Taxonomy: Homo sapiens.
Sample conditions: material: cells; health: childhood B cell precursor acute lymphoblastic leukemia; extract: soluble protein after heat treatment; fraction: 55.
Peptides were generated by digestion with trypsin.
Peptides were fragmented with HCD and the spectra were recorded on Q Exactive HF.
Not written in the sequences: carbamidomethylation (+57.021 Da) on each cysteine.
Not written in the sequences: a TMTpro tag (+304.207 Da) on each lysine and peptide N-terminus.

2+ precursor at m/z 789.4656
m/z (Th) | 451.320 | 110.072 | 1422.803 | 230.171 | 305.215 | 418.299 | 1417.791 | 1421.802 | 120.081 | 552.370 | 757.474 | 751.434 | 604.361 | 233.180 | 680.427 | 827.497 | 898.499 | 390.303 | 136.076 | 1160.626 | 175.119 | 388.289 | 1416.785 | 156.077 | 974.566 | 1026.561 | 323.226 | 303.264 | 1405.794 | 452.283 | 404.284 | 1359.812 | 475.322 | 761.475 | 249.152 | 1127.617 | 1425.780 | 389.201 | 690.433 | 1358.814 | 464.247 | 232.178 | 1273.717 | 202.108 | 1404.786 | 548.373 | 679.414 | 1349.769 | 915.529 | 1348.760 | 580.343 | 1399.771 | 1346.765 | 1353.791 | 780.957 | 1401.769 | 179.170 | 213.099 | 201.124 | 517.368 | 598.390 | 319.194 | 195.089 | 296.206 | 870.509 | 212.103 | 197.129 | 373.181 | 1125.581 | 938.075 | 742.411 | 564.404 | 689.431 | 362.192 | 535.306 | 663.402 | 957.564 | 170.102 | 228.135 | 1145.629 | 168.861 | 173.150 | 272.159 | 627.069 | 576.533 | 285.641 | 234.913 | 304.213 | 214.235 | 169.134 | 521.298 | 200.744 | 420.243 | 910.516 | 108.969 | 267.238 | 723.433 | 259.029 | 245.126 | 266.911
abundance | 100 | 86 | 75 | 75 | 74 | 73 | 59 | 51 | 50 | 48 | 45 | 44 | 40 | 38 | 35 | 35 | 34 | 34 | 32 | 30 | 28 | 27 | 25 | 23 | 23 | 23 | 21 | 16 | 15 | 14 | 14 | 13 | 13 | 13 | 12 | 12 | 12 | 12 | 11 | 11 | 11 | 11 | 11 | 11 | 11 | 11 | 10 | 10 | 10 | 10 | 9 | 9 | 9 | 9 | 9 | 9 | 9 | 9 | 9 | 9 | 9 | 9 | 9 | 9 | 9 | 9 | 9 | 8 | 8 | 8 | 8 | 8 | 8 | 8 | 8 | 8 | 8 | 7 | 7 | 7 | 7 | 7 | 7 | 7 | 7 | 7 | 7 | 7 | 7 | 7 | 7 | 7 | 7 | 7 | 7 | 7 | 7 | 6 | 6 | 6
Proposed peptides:
* LGEFFQTK 99%
Modifications: only the fixed ones
Molecular formula: C62[13C]14H118N12[15N]4O19
Monoisotopic mass: 1576.9110 Da
Precursor error: +3.6 ppm
Share of listed intensity explained: 37%
Order taken from the database: none
Peak labels: 120.081 = imm(F) | 305.215 = intact tag | 390.303 = a1 | 418.299 = b1 | 451.320 = y1 | 475.322 = b2 | 552.370 = y2 | 604.361 = b3 | 663.402 = y3-17 | 680.427 = y3 | 723.433 = a4 | 751.434 = b4 | 780.957 = precursor-17^2 | 827.497 = y4 | 870.509 = a5 | 898.499 = b5 | 974.566 = y5 | 1026.561 = b6 | 1127.617 = b7 | 1160.626 = y7